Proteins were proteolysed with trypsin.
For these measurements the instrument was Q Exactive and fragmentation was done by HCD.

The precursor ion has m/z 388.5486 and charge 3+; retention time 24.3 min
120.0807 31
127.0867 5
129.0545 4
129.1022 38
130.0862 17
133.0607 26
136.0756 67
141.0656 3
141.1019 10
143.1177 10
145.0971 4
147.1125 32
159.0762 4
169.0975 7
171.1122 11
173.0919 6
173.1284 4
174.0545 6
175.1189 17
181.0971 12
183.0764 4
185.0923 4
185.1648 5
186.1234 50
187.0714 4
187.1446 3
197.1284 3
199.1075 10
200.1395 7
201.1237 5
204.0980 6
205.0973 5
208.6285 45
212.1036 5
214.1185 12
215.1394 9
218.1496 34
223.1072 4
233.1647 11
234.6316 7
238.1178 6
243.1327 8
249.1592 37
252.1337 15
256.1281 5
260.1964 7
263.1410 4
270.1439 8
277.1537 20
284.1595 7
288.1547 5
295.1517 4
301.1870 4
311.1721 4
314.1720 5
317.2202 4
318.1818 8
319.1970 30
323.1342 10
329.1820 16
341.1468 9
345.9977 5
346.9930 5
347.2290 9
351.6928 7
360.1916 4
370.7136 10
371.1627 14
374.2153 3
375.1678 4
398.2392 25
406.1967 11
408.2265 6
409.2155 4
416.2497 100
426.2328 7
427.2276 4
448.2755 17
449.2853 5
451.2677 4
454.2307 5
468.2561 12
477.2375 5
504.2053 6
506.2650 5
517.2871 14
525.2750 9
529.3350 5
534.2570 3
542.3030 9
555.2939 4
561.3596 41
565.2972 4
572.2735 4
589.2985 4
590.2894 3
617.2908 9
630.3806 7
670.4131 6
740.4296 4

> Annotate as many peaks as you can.
147.1125: y1; 218.1496: y2; 319.1970: y3; 416.2497: y4; 208.6285: y4++; 529.3350: y5; 630.3806: y6; 277.1537: b2; 406.1967: b3; 477.2375: b4; 534.2570: b5; 129.1022: y1-H2O; 130.0862: y1-NH3; 200.1395: y2-H2O; 201.1237: y2-NH3; 301.1870: y3-H2O; 398.2392: y4-H2O; 740.4296: y8-H2O; 617.2908: b6-H2O; 249.1592: a2; 141.0656: int GT-H2O; 145.0971: int TA-CO; 159.0762: int GT; 171.1122: int PT-CO; 173.0919: int TA; 181.0971: int PT-H2O; 187.1446: int TL-CO; 197.1284: int TL-H2O; 199.1075: int PT; 215.1394: int TL; 243.1327: int LE; 252.1337: int PTA-H2O; 270.1439: int PTA; 314.1720: int LEA; 136.0756: Imm-Y

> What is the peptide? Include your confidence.
YLEAGTLPTAK
Certainty: very strong

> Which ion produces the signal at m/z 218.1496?
The signal at m/z 218.1496 is annotated y2: the last 2 residues (AK), charge 1+.

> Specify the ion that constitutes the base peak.
At m/z 416.2497 the ion is y4, which denotes the last 4 residues (PTAK), charge 1+.

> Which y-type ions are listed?
y1, y2, y3, y4, y5 and y6.

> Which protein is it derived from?
ATP synthase gamma chain 1, chloroplastic (ATPC1, Q01908), residues 188 to 198 (shared; other genes: 1).